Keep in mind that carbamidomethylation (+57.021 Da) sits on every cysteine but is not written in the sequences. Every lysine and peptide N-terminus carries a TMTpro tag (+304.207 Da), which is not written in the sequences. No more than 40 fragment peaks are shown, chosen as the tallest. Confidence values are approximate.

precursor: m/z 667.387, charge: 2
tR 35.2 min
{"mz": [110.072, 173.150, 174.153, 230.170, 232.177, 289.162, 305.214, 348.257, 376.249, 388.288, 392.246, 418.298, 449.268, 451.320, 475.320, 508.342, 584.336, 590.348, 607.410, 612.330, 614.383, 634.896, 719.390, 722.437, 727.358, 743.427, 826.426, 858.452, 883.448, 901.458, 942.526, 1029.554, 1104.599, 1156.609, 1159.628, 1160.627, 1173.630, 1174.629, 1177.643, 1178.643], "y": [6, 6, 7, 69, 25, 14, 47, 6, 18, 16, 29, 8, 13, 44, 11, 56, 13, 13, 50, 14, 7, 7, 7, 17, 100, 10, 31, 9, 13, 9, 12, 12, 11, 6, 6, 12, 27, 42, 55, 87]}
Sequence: SGYDVGK
How sure: firm, 99%
Not ruled out: none in contention
PTMs: only the fixed ones | Elemental formula: C47[13C]14H98N10[15N]4O18 | Calculated mass: 1332.7535 Da | Explained intensity: 46% | Bonds covered: 6 of 6 | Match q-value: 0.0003 | Observed mass: 1332.759 Da | Residues the ladder does not order: none
Interpreted peaks: 305.21 intact tag, 392.25 b_1, 449.27 b_2, 451.32 y_1, 508.34 y_2, 584.34 a_3, 607.41 y_3, 612.33 b_3, 722.44 y_4, 727.36 b_4, 826.43 b_5, 883.45 b_6, 942.53 y_6

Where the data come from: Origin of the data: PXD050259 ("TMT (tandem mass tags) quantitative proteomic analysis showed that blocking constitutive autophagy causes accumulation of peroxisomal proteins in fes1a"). Source species: Arabidopsis thaliana. Sample conditions: material: seedlings; medium: MS solid medium. Proteolytic enzyme: trypsin. Acquisition: HCD on Q Exactive HF.